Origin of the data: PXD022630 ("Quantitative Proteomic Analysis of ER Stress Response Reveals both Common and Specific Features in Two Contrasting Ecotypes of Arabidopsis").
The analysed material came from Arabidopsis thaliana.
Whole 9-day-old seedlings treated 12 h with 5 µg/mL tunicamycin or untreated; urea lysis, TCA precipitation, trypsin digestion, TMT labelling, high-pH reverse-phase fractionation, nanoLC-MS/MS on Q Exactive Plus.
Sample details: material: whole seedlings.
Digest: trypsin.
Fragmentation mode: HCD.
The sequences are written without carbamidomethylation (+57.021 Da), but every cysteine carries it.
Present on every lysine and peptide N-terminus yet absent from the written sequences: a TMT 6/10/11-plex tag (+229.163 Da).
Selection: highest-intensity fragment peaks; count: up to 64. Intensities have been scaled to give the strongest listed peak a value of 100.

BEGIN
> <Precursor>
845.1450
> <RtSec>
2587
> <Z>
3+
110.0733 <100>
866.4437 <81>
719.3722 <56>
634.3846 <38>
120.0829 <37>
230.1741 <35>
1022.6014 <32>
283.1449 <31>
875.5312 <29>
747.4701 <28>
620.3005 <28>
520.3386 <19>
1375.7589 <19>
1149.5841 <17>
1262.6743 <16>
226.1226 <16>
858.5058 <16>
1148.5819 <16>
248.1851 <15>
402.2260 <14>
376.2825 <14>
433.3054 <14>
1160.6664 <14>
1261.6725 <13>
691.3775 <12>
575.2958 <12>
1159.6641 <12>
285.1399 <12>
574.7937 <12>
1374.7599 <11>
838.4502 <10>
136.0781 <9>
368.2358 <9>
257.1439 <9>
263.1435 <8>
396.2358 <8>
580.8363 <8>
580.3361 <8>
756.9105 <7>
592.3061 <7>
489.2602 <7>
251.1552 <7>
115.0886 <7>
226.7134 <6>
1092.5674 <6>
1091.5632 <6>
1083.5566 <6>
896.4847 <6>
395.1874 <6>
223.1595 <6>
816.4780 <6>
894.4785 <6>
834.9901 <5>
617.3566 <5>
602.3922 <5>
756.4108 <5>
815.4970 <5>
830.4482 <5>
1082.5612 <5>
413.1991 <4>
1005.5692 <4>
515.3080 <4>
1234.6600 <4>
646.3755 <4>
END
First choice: GDSMVFPQGLLHFQLNSGK
P(correct): 99%
Modified residues: only the fixed ones | Calculated mass: 2532.3565 Da | Error: +22.4 ppm | Share of listed intensity explained: 86% | Bond coverage: 16 of 18 | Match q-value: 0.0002
Peak labels:
376.2825 → y1
433.3054 → y2
520.3386 → y3
634.3846 → y4
747.4701 → y5
875.5312 → y6
1022.6014 → y7
1159.6641 → y8
580.3361 → y8²⁺
402.2260 → b2
489.2602 → b3
620.3005 → b4
719.3722 → b5
866.4437 → b6
1091.5632 → b8
1148.5819 → b9
1261.6725 → b10
1374.7599 → b11
756.4108 → b12²⁺
617.3566 → y4-NH3
858.5058 → y6-NH3
1005.5692 → y7-NH3
592.3061 → a4
691.3775 → a5
838.4502 → a6
223.1595 → int LH-CO
226.1226 → int PQ
251.1552 → int LH
257.1439 → int HF-CO
283.1449 → int PQG
285.1399 → int HF
396.2358 → int PQGL
413.1991 → int HFQ
646.3755 → int PQGLLH
110.0733 → imm H
120.0829 → imm F
230.1741 → cleaved tag
580.8363 → y8²⁺+i
756.9105 → b12²⁺+i
1092.5674 → b8+i
1149.5841 → b9+i
1160.6664 → y8+i
1262.6743 → b10+i
1375.7589 → b11+i